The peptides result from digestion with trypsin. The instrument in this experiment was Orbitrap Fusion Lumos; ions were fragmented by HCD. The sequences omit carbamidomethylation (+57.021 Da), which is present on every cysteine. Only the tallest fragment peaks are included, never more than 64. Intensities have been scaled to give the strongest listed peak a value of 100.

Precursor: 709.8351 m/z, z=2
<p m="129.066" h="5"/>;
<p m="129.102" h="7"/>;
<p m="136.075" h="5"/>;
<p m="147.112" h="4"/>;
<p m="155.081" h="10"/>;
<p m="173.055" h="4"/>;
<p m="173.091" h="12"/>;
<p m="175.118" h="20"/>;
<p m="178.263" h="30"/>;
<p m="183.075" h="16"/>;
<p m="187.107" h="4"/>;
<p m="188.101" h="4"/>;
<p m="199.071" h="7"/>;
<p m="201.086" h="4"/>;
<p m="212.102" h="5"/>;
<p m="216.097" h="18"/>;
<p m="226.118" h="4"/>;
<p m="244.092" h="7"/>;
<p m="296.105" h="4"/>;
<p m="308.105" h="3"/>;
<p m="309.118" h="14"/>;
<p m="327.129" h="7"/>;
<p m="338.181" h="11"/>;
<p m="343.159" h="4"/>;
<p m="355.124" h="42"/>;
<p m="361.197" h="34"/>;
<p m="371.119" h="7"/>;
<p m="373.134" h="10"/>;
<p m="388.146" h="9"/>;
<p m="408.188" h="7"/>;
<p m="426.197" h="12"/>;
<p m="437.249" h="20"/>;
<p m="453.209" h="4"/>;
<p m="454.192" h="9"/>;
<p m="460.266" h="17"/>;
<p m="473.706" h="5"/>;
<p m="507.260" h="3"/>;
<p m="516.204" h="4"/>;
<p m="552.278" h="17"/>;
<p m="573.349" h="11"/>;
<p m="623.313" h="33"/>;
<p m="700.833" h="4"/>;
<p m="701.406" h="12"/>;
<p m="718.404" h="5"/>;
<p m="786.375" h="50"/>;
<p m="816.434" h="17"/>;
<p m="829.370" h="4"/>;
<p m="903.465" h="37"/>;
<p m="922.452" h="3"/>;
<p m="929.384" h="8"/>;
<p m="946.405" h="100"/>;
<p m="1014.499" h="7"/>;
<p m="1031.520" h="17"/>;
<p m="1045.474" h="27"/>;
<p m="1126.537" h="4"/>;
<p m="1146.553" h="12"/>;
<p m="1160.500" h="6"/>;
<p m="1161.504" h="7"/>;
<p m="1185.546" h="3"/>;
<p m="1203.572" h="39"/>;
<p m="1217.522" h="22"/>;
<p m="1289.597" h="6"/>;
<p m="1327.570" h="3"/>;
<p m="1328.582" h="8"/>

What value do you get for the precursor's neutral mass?
Evaluating 2 × (m/z − 1.00728) gives 1417.656 Da.

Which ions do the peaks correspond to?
{"175.118": "y1", "361.197": "y2", "460.266": "y3", "573.349": "y4", "701.406": "y5", "816.434": "y6", "903.465": "y7", "1031.520": "y8", "1146.553": "y9", "1203.572": "y10", "216.097": "b2", "388.146": "b4", "516.204": "b5", "1014.499": "y8-NH3", "507.260": "y8-H2O²⁺", "199.071": "b2-NH3", "371.119": "b4-NH3", "188.101": "a2", "700.833": "parent-H2O²⁺"}

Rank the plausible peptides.
TNGDQSDQLVWR, 0.99
Likely interfering peptide: EAGDVCYADVYR, charge 2, m/z 709.30; its peaks: b2 201.086, y2 338.181, b4 373.134, y3 437.249, y4 552.278, y5 623.313, y6 786.375, y7 946.405, y8 1045.474, y9 1160.500, y10 1217.522